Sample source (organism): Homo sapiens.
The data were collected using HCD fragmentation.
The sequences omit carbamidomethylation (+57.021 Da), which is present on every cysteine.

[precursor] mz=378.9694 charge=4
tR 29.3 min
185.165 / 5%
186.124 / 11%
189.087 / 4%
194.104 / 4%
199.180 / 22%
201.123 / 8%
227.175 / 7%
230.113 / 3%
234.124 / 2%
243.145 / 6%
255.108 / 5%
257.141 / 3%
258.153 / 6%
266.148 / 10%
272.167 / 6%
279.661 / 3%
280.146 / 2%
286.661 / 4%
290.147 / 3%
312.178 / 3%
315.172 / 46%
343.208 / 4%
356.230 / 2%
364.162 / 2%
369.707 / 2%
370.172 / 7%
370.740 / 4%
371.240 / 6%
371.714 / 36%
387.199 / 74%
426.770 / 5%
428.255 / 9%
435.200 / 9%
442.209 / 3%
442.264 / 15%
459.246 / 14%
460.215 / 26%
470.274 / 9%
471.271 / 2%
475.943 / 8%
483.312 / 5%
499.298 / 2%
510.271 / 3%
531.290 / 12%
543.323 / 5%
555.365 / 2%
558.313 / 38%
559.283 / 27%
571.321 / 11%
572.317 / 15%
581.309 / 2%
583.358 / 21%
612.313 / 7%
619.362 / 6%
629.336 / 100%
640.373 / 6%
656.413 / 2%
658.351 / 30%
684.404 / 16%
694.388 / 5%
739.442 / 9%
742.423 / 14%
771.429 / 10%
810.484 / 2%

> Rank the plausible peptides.
STDRVVLIGGKPDR
How sure: 99%
Not ruled out: none

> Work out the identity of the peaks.
629.34 y6 | 387.20 y3 | 315.17 y6^2+ | 371.71 y7^2+ | 658.35 b6 | 559.28 b5 | 460.22 b4 | 199.18 int. LI-CO | 572.32 y5 | 442.26 y12^3+ | 742.42 y7 | 531.29 a5 | 186.12 int. GK | 771.43 b7 | 428.26 y8^2+ | 470.27 int. DRVV | 475.94 y13^3+ | 612.31 y6-NH3 | 370.17 y3-NH3 | 227.18 int. LI | 258.15 y4^2+ | 243.15 int. GGK | 189.09 b2 | 286.66 y5^2+ | 194.10 y3^2+ | 442.21 b4-H2O | 290.15 y2 | 280.15 b5^2+ | 471.27 b9^2+ | 356.23 int. IGGK